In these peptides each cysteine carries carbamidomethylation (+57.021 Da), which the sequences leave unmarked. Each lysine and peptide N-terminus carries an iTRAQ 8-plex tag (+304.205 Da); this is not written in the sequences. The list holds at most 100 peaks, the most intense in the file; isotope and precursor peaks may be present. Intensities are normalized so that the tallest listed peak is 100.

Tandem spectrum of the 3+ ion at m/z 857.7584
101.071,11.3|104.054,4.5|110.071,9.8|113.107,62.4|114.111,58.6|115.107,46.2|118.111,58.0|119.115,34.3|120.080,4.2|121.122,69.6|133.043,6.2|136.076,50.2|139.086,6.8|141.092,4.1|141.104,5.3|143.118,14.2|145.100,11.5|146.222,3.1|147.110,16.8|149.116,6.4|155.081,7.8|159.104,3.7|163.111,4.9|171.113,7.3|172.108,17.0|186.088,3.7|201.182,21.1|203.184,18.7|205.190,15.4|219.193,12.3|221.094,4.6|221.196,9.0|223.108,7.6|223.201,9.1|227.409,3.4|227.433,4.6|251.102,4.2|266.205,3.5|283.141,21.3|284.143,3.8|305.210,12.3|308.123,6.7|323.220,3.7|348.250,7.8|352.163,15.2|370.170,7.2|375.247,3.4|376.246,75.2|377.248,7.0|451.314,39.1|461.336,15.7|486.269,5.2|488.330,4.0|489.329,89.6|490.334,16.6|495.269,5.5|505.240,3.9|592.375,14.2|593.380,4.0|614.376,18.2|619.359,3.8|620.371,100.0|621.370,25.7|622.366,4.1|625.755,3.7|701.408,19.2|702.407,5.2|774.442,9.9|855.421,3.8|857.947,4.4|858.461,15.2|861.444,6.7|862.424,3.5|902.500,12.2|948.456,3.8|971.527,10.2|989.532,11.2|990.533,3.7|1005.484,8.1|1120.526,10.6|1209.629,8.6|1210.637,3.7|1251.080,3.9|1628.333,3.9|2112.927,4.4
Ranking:
1) AIMPGQSYGLEDGSCSYK, probability 99%
Modifications: only the fixed ones
Molecular formula: C97[13C]14H175N27[15N]2O36S2
Calculated monoisotopic mass: 2570.2606 Da
Share of listed intensity explained: 74%
Backbone bonds with an ion: 12 of 17
Termini: one end was not made by the enzyme
Stretches of unproven order: P4-G5, Y8-E11, G13-S14
Labelled peaks: y1 (451.314), y2 (614.376), y3 (701.408), y4 (861.444), y6 (1005.484), y7 (1120.526), b1 (376.246), b2 (489.329), b3 (620.371), b5 (774.442), b6 (902.500), b7 (989.532), b7-H2O (971.527), a1 (348.250), a2 (461.336), a3 (592.375), internal GL-CO (143.118), internal PG (155.081), internal GL (171.113), internal GQ (186.088), internal SY (251.102), internal SYG (308.123), internal PGQS (370.170), imm. Q (101.071), imm. M (104.054), imm. C(cam) (133.043), imm. Y (136.076), intact tag (305.210), tag reporter (113.107), tag reporter (114.111), tag reporter (115.107), tag reporter (118.111), tag reporter (119.115), tag reporter (121.122), b1 iso1 (377.248), b2 iso1 (490.334), a3 iso1 (593.380), b3 iso1 (621.370), y3 iso1 (702.407), b7 iso1 (990.533)

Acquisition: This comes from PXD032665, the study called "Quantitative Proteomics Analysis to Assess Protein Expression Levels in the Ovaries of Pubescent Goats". Origin (species): Capra hircus. Experimental condition: strain: Anhui white goat; material: ovary; itraq mix: prepubertal and pubertal ovaries. The sample was digested using trypsin. Which instrument? Q Exactive HF.